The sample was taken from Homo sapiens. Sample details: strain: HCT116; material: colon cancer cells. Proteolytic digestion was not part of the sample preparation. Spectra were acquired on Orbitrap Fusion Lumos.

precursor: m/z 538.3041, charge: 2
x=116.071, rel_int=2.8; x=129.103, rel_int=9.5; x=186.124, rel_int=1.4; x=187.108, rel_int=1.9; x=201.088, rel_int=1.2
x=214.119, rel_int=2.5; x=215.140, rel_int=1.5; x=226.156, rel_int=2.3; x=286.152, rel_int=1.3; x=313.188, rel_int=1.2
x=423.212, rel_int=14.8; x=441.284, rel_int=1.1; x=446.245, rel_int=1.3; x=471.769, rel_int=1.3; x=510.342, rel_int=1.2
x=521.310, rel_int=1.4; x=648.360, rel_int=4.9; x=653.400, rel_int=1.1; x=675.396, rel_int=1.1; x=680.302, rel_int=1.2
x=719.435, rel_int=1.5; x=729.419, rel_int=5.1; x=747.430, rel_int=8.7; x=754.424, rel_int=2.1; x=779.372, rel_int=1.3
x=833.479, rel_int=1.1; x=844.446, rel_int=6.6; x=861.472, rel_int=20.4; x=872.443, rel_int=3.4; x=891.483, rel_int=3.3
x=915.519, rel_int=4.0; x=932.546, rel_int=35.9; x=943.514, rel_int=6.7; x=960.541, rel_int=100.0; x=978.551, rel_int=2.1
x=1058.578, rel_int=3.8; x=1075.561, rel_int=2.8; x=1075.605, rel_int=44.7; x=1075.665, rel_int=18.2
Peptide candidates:
#1 REHPKVNVP, probability 0.99
Elemental formula: C47H78N16O13
Bonds covered: 6 of 8
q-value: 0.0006
From protein: Nucleobindin-1 (NUCB1, Q02818)
Position in protein: 214-222
Species: Homo sapiens
Stretches of unproven order: R1-E2, P4-K5
Fragment ions:
x=116.071, rel_int=2.8, annotation=y1; x=129.103, rel_int=9.5, annotation=n/a; x=186.124, rel_int=1.4, annotation=internal VN-28; x=187.108, rel_int=1.9, annotation=n/a; x=201.088, rel_int=1.2, annotation=n/a
x=214.119, rel_int=2.5, annotation=internal VN; x=215.140, rel_int=1.5, annotation=y2; x=226.156, rel_int=2.3, annotation=internal PK; x=286.152, rel_int=1.3, annotation=b2; x=313.188, rel_int=1.2, annotation=internal VNV
x=423.212, rel_int=14.8, annotation=b3; x=441.284, rel_int=1.1, annotation=internal KVNV; x=446.245, rel_int=1.3, annotation=n/a; x=471.769, rel_int=1.3, annotation=b8-18^2; x=510.342, rel_int=1.2, annotation=n/a
x=521.310, rel_int=1.4, annotation=n/a; x=648.360, rel_int=4.9, annotation=b5; x=653.400, rel_int=1.1, annotation=y6; x=675.396, rel_int=1.1, annotation=n/a; x=680.302, rel_int=1.2, annotation=n/a
x=719.435, rel_int=1.5, annotation=a6; x=729.419, rel_int=5.1, annotation=b6-18; x=747.430, rel_int=8.7, annotation=b6; x=754.424, rel_int=2.1, annotation=n/a; x=779.372, rel_int=1.3, annotation=n/a
x=833.479, rel_int=1.1, annotation=a7; x=844.446, rel_int=6.6, annotation=b7-17; x=861.472, rel_int=20.4, annotation=b7; x=872.443, rel_int=3.4, annotation=n/a; x=891.483, rel_int=3.3, annotation=n/a
x=915.519, rel_int=4.0, annotation=n/a; x=932.546, rel_int=35.9, annotation=a8; x=943.514, rel_int=6.7, annotation=b8-17; x=960.541, rel_int=100.0, annotation=b8; x=978.551, rel_int=2.1, annotation=n/a
x=1058.578, rel_int=3.8, annotation=n/a; x=1075.561, rel_int=2.8, annotation=n/a; x=1075.605, rel_int=44.7, annotation=p; x=1075.665, rel_int=18.2, annotation=n/a